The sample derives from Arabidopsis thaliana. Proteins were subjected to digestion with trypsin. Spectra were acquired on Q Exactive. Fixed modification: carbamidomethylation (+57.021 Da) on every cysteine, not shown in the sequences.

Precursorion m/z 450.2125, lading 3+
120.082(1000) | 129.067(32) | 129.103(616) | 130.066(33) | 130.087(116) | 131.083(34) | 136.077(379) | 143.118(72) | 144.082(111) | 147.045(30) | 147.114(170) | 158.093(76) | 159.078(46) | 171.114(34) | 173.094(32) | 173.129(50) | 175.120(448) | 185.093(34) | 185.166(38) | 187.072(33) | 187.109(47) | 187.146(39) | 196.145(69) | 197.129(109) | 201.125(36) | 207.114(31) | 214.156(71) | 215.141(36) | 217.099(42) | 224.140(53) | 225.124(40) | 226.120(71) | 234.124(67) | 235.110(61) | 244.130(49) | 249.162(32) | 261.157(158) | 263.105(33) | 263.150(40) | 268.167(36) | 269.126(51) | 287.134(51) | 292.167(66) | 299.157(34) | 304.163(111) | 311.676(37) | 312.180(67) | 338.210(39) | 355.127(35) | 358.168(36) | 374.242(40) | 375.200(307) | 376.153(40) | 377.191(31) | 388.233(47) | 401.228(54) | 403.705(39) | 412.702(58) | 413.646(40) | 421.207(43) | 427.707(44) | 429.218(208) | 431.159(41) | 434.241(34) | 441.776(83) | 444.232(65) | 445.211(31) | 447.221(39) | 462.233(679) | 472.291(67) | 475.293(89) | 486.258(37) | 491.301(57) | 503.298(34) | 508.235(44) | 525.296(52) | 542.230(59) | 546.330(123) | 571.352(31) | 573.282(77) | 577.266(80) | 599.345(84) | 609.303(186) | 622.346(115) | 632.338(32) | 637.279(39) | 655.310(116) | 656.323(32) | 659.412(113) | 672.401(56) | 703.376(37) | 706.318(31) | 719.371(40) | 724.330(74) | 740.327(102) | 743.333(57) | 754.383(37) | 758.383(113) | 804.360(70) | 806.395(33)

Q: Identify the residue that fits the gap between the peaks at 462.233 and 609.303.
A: gap=147.070; residue=phenylalanine (F); residue mass=147.068

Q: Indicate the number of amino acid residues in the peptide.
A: The peptide is 11 residues long.

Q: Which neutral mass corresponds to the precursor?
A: That works out to 1347.616 Da: (m/z − 1.00728) × 3.

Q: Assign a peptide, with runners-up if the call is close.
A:
  YKEGFDFSAER | firm

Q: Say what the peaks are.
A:
* 175.12 = y1
* 304.16 = y2
* 375.20 = y3
* 462.23 = y4
* 609.30 = y5
* 724.33 = y6
* 292.17 = b2
* 421.21 = b3
* 740.33 = b6
* 158.09 = y1-NH3
* 287.13 = y2-NH3
* 445.21 = y4-NH3
* 706.32 = y6-H2O
* 120.08 = imm F
* 136.08 = imm Y

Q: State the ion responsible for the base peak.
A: Identity of m/z 120.082: imm F - the immonium ion of phenylalanine.

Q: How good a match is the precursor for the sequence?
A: The calculated value is m/z 450.2105, and the resulting error is +4.5 ppm.